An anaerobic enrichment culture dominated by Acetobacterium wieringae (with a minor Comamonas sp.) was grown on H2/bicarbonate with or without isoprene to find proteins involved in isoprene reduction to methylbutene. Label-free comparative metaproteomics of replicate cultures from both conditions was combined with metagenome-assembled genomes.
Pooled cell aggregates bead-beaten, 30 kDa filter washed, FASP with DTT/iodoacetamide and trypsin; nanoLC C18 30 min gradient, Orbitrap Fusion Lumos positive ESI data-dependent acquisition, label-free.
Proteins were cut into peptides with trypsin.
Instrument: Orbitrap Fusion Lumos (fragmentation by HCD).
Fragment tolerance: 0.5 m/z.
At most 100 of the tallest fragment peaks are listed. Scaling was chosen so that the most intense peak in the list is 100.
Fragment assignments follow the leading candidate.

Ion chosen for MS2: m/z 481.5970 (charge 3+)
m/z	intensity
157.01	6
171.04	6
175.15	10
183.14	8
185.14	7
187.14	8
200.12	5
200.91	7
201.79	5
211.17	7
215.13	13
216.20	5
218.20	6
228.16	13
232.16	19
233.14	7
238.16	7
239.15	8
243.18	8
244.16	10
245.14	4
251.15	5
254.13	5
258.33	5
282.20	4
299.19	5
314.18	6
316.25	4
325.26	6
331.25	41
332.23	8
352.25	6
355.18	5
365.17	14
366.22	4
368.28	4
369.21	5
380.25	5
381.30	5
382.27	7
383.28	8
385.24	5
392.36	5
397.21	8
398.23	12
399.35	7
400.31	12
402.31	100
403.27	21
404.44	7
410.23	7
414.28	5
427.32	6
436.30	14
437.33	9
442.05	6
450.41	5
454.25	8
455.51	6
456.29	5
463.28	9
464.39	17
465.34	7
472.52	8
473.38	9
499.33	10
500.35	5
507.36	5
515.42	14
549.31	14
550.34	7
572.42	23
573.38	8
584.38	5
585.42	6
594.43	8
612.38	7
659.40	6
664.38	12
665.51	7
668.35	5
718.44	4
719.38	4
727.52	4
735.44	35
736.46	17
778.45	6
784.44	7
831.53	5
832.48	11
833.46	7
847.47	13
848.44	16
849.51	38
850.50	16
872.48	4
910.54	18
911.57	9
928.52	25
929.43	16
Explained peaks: 175.15 [y1], 232.16 [y2], 331.25 [y3], 402.31 [y4], 515.42 [y5], 572.42 [y6], 659.40 [y7], 831.53 [y9], 398.23 [b3], 499.33 [b4], 612.38 [b5], 727.52 [b6], 784.44 [b7], 436.30 [b8++], 928.52 [b9], 215.13 [y2-NH3], 243.18 [b2-H2O], 380.25 [b3-H2O], 594.43 [b5-H2O], 910.54 [b9-H2O], 403.27 [y4 isotope], 573.38 [y6 isotope], 911.57 [b9-H2O isotope], 929.43 [b9 isotope]
Hits:
1. FLHTLN(deam)GSGLAVGR, 98%
Chemical formula: C64H103N19O19 | Backbone bonds with an ion: 11 of 13 | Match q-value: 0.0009 | Neutral mass: 1441.769 Da | Residues whose order the peaks leave open: F1-H3